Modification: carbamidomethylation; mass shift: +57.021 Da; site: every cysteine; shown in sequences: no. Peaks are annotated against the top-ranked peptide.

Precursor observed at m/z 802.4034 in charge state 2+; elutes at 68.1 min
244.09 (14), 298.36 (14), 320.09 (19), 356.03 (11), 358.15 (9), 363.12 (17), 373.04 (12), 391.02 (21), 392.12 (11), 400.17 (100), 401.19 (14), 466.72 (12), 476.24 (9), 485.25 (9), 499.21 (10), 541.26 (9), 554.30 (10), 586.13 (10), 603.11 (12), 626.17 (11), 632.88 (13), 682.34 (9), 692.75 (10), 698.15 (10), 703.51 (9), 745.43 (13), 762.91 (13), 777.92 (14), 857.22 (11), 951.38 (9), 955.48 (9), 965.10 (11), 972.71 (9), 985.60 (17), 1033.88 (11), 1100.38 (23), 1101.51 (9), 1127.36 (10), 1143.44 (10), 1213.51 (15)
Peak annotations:
- y4, 400.17
- y5 +V, 499.21
- y6 +S, 586.13
- y11, 985.60
- y12 +D, 1100.38
- y13 +I, 1213.51
- b3 +GM[Oxidation]D, 320.09
- b4 +A, 391.02
- y7-NH3, 682.34
- b4-H2O, 373.04
- a4, 363.12
- a5, 476.24
- y4 M+1, 401.19
- y12 M+1, 1101.51
Possible sequences: {"GM[Oxidation]DAIDTGGAISVPVGK": "probable, 90%"}
Elemental formula: C67H114N18O25S
Matched intensity: 50%
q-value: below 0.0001
Protein: ATP synthase subunit beta (atpD, D6GTR0)
Position in protein: 69-85

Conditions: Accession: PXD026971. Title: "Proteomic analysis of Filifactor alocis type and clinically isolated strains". Sample source (organism): Filifactor alocis. Experimental condition: material: cells; medium: fastidious anaerobe agar; time: 3 days; extract: tryptic digest (PreOmics iST). Enzymatic digestion was performed using trypsin. Measured on Orbitrap Fusion (HCD). Low-resolution MS/MS; allow 0.5 m/z on fragment masses.